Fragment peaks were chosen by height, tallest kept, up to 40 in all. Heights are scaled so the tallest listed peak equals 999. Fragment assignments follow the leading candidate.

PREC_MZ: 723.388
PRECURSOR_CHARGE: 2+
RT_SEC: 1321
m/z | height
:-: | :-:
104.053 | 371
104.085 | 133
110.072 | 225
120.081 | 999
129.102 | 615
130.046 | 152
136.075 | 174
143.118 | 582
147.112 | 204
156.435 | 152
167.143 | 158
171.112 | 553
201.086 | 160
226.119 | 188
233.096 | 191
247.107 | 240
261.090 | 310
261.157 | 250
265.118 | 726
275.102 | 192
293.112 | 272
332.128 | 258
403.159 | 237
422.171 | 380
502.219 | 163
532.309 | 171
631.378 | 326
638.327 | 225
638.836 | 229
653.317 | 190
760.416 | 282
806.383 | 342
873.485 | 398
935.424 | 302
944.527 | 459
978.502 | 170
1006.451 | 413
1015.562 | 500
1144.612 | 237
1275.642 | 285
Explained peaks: 129.102 (y1-H2O), 143.118 (a2), 171.112 (b2), 1015.562 (y9), 944.527 (y8), 873.485 (y7), 104.053 (imm M), 631.378 (y5), 1275.642 (y11), 760.416 (y6), 332.128 (MEA internal), 1144.612 (y10), 403.159 (MEAA internal), 638.327 (y11++), 147.112 (y1), 532.309 (y4)
Best candidate: AVMEAAIEVKQEK (0.99)
Molecular formula: C62H108N16O21S
Theoretical neutral mass: 1444.7596 Da
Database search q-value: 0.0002
Precursor neutral mass: 1444.761 Da
Residues the ladder does not order: A1-V2, K10-E12

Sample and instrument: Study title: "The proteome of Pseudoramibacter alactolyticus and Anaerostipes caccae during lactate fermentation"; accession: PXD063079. Organisms in this study: Anaerostipes caccae and Pseudoramibacter alactolyticus. Proteomics of the chain-elongating bacteria Pseudoramibacter alactolyticus and Anaerostipes caccae grown on lactate with added acetate. For P. alactolyticus, the effect of leaving out acetate on the soluble proteome was also tested by comparing cultures grown on lactate with and without acetate. Sample details: material: cells; time: mid-exponential phase. Enzymatic digestion was performed using trypsin. The spectra come from Q Exactive, and fragmentation was by HCD.